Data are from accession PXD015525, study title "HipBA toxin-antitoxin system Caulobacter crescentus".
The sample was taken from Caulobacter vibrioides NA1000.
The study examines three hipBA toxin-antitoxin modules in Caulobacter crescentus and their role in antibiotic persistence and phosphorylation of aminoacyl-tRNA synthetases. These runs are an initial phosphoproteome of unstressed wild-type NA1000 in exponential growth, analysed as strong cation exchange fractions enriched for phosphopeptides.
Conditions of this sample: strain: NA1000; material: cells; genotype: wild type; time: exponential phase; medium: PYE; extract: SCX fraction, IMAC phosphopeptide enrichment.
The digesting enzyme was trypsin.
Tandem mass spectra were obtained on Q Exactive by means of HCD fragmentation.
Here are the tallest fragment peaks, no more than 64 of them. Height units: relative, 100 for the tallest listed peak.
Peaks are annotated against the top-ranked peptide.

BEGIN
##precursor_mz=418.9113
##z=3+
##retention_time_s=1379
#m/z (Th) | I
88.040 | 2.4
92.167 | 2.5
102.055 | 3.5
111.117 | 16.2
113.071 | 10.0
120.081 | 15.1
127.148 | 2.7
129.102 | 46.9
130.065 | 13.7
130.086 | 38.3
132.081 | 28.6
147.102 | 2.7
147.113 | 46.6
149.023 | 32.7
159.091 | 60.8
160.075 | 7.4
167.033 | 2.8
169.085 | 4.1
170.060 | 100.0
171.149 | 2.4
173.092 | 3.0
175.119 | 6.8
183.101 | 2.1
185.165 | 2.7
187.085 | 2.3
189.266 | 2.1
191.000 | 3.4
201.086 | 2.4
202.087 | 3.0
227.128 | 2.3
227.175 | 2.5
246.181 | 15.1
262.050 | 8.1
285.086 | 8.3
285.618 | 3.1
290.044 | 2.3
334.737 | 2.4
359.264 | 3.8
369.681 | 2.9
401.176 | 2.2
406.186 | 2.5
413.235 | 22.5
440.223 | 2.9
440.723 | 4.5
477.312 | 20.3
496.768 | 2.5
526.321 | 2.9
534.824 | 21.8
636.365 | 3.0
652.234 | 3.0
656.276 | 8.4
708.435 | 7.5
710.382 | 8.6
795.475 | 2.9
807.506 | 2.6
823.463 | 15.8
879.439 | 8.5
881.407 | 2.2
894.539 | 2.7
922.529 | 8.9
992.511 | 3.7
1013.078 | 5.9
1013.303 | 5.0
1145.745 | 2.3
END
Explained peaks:
* 147.113 = y1 +K
* 246.181 = y2 +V
* 359.264 = y3 +L
* 334.737 = y6 2+ +PVL
* 477.312 = y8 2+ +ER
* 534.824 = y9 2+ +D
* 129.102 = y1-H2O
* 130.086 = y1-NH3
* 285.618 = b4-NH3 2+
* 879.439 = b7-NH3
* 440.223 = b7-NH3 2+
* 992.511 = b8-NH3
* 496.768 = b8-NH3 2+
* 413.235 = p-NH3 3+
* 401.176 = int(DER)
* 88.040 = immonium D
* 102.055 = immonium E
* 159.091 = immonium W
ID: WDERPVLLVK
Certainty: 0.99
Modified residues: none | Calculated monoisotopic mass: 1253.7132 Da | Mass error: -0.9 ppm | Share of listed intensity explained: 44% | Bond coverage: 6 of 9 | From protein: 3-methylmercaptopropionyl-CoA ligase (CCNA_00970, A0A0H3C895) | Position in protein: 481-490 | Organism: Caulobacter vibrioides